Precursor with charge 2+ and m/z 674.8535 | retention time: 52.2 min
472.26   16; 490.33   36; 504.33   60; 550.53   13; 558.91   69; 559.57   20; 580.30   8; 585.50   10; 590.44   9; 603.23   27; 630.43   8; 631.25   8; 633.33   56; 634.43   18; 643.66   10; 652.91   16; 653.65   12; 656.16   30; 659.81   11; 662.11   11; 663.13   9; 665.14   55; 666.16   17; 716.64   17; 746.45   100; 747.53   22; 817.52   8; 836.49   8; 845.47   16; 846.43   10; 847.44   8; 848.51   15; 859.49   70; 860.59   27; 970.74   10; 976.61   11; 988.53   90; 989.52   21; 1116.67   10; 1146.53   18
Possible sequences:
- TMKEIIEPTMR - very strong
Modified residues: none
Elemental formula: C57H101N15O18S2
Error: +2.5 ppm
Backbone bonds with an ion: 6 of 10
Peak annotations:
472.26 b4-H2O
490.33 b4
504.33 y4
558.91 y9^2
603.23 b5
633.33 y5
634.43 y5+i
746.45 y6
747.53 y6+i
817.52 a7
845.47 b7
846.43 b7+i
859.49 y7
860.59 y7+i
988.53 y8
989.52 y8+i
1116.67 y9

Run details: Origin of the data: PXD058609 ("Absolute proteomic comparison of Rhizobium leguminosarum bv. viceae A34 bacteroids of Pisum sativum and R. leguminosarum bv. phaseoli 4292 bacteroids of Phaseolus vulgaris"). Protease used: trypsin. Which instrument and fragmentation? LTQ Orbitrap and CID. Expect fragment mass errors of up to 0.5 m/z.